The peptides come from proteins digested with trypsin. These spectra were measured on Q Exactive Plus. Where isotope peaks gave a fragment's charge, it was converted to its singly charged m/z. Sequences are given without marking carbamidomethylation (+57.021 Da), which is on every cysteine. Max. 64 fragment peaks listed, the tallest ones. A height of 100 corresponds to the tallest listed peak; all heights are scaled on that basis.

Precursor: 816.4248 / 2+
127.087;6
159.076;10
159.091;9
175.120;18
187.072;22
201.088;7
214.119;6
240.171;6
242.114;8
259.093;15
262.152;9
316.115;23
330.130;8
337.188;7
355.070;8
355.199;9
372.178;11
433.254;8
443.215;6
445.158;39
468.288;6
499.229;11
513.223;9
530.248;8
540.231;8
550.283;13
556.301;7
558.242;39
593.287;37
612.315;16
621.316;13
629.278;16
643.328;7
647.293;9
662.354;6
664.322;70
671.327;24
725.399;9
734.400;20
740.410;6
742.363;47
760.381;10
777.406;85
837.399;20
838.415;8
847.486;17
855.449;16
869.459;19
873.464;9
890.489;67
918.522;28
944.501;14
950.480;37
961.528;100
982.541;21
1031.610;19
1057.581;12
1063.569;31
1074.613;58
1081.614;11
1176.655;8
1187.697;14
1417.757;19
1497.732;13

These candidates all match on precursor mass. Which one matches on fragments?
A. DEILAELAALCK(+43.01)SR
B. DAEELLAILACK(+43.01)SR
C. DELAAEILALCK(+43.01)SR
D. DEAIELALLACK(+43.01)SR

Choice B (DAEELLAILACK(+43.01)SR). Matching b and y ions: 8 for A, 17 for B, 9 for C and 14 for D.

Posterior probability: 0.90
Fragment assignments: 961.53 -> y8; 777.41 -> y6; 664.32 -> y5; 890.49 -> y7; 1074.61 -> y9; 742.36 -> b7; 445.16 -> b4; 558.24 -> b5; 593.29 -> y4; 671.33 -> b6; 316.12 -> b3; 187.07 -> b2; 175.12 -> y1; 855.45 -> b8; 259.09 -> int. EE; 944.50 -> y8-NH3; 1187.70 -> y10; 1057.58 -> y9-NH3; 372.18 -> int. EEL; 760.38 -> y6-NH3; 159.08 -> a2; 873.46 -> y7-NH3; 647.29 -> y5-NH3; 262.15 -> y2; 530.25 -> a5; 330.13 -> int. AEE; 540.23 -> b5-H2O; 433.25 -> y3; 201.09 -> int. AE; 643.33 -> a6; 443.22 -> int. AEEL